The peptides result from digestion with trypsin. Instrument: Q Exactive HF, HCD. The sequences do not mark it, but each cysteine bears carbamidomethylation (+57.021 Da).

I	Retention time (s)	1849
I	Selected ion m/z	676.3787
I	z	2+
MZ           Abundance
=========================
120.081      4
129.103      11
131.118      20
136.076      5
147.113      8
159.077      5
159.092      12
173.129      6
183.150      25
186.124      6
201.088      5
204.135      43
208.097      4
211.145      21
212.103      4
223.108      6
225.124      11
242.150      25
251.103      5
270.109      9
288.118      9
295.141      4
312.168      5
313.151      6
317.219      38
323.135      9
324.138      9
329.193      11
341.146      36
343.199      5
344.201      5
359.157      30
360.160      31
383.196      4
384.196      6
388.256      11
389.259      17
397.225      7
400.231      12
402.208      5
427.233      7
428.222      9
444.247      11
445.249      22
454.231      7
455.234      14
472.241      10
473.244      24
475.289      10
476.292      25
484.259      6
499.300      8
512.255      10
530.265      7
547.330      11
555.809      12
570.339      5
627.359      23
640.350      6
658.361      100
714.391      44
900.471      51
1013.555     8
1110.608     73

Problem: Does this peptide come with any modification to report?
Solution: No, none.

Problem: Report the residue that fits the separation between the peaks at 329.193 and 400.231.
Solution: The match is alanine (A): gap 71.038, residue mass 71.037.

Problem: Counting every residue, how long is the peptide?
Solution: Length: 13 residues.

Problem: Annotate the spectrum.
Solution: 1110.608 = y11; 900.471 = y9; 714.391 = y8; 242.150 = b2; 627.359 = y7; 159.092 = immonium W; 555.809 = y11++; 400.231 = y4; 329.193 = y3; 225.124 = b2-NH3; 499.300 = y5; 1013.555 = y10; 397.225 = int. PLW; 484.259 = int. PLWS; 312.168 = y3-NH3; 570.339 = y6

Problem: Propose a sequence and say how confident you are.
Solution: LQPLWSGAVAPGR, 0.99

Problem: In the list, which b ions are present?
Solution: b2.

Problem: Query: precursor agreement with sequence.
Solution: Computed m/z 676.3777, giving +1.5 ppm error.

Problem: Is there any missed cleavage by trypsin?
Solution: No site was missed.

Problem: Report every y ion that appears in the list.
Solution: y3, y4, y5, y6, y7, y8, y9, y10 and y11.